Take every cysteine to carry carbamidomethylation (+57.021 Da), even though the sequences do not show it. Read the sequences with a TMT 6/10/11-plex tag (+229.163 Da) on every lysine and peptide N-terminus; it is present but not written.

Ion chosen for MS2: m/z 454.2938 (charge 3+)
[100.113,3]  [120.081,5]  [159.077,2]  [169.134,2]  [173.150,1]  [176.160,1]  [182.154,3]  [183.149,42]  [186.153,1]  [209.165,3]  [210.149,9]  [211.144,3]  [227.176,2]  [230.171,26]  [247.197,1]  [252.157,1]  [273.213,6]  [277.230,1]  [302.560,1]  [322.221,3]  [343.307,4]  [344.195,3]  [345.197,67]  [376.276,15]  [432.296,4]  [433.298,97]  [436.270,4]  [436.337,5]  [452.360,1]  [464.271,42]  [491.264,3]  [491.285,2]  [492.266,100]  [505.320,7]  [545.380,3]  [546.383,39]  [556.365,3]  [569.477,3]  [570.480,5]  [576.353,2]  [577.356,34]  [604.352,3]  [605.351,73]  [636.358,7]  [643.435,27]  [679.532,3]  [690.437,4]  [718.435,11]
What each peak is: 376.276 is y1+, 433.298 is y2+, 546.383 is y3+, 643.435 is y4+, 322.221 is y4++, 345.197 is b1+, 492.266 is b2+, 605.351 is b3+, 718.435 is b4+, 464.271 is a2+, 577.356 is a3+, 690.437 is a4+, 183.149 is internal IP-CO, 211.144 is internal IP, 227.176 is internal LI, 120.081 is immonium F, 230.171 is intact tag
Peptide call: DFLIPIGK
Confidence: 0.99
Theoretical neutral mass: 1359.8532 Da
Intensity explained: 86%
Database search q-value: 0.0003
Source protein: Pyruvate dehydrogenase E1 component subunit beta, mitochondrial (Pdhb, Q9D051)
Position in protein: 220-227
Species: Mus musculus
Order taken from the database: none

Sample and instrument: The analysed material came from Mus musculus. Recorded for this sample: material: skeletal muscle. Peptides were generated by digestion with trypsin. The measurements were made on Q Exactive HF.